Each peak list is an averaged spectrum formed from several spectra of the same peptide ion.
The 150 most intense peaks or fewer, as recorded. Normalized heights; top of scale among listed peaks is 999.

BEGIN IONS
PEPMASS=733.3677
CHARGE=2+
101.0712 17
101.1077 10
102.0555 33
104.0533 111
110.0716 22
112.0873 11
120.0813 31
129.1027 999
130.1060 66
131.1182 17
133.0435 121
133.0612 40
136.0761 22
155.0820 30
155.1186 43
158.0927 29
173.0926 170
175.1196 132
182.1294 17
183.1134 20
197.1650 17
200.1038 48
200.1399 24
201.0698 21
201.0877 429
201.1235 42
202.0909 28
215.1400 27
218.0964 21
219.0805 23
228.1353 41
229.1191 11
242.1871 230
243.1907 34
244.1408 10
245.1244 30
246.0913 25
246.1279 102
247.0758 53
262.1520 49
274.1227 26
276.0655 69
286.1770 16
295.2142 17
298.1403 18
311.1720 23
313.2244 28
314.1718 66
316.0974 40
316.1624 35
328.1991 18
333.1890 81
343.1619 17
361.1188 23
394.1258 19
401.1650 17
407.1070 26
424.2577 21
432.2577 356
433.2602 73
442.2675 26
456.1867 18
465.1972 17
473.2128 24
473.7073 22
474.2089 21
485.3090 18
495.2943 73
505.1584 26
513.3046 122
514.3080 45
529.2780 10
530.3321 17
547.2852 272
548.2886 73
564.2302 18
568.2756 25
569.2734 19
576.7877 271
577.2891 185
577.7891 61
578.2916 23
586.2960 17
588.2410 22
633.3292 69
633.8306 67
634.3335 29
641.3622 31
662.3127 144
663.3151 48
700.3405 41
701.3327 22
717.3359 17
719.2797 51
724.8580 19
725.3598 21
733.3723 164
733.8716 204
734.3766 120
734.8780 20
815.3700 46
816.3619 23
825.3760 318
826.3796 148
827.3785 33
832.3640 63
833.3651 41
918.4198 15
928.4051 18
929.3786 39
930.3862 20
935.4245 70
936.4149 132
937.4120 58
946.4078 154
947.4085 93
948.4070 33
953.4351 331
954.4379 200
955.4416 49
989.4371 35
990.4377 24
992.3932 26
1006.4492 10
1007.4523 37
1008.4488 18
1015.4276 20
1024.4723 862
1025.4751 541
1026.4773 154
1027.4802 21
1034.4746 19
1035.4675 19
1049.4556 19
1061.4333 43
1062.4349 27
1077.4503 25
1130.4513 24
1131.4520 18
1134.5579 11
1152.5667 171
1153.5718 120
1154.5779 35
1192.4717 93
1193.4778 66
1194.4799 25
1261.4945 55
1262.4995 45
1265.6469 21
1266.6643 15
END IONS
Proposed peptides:
1. AEIKAQYDDVASR: 99%
Modifications: none; Chemical formula: C62H100N18O23; Explained intensity: 68%; Backbone bonds with an ion: 11 of 12; Species: Homo sapiens
What each peak is:
ion	m/z
y1 +R	175.12
y2 +S	262.15
y3 +A	333.19
y4 +V	432.26
y5 +D	547.29
y6 +D	662.31
y7 +Y	825.38
y8 +Q	953.44
y9 +A	1024.47
y10 +K	1152.57
y10²⁺	576.79
y11 +I	1265.65
y11²⁺	633.33
b2 +AE	201.09
b3 +I	314.17
b4 +K	442.27
b5 +A	513.30
b6 +Q	641.36
b9 +YDD	1034.47
y1-NH3	158.09
y2-H2O	244.14
y2-NH3	245.12
y3-NH3	316.16
y5-H2O	529.28
y8-H2O	935.42
y8-NH3	936.41
y9-NH3	1007.45
y10-H2O	1134.56
y10-NH3²⁺	568.28
b4-H2O	424.26
b5-H2O	495.29
a2	173.09
a3	286.18
a5	485.31
precursor-NH3²⁺	724.86
precursor²⁺	733.37
int. AQ	200.10
int. KA	200.14
int. IK	242.19
int. IKA	313.22
int. KAQ	328.20
int. YDD	394.13
int. DDVA	401.17
immonium Q	101.07
immonium K	101.11
immonium E	102.06
immonium R-NH3	112.09
immonium Y	136.08
b2 isotope	202.09
int. IK isotope	243.19
y4 isotope	433.26
b5 isotope	514.31
y5 isotope	548.29
y10²⁺ isotope	577.29
y10²⁺ 2nd isotope	577.79
y10²⁺ 3rd isotope	578.29
y11²⁺ isotope	633.83
y11²⁺ 2nd isotope	634.33
y6 isotope	663.32
precursor-NH3²⁺ isotope	725.36
precursor²⁺ isotope	733.87
precursor²⁺ 2nd isotope	734.38
precursor²⁺ 3rd isotope	734.88
y7 isotope	826.38
y7 2nd isotope	827.38
y8-NH3 isotope	937.41
y8 isotope	954.44
y8 2nd isotope	955.44
y9-NH3 isotope	1008.45
y9 isotope	1025.48
y9 2nd isotope	1026.48
y9 3rd isotope	1027.48
b9 isotope	1035.47
y10 isotope	1153.57
y10 2nd isotope	1154.58
y11 isotope	1266.66

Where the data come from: The sample under study is from Homo sapiens. The fragments were produced by HCD.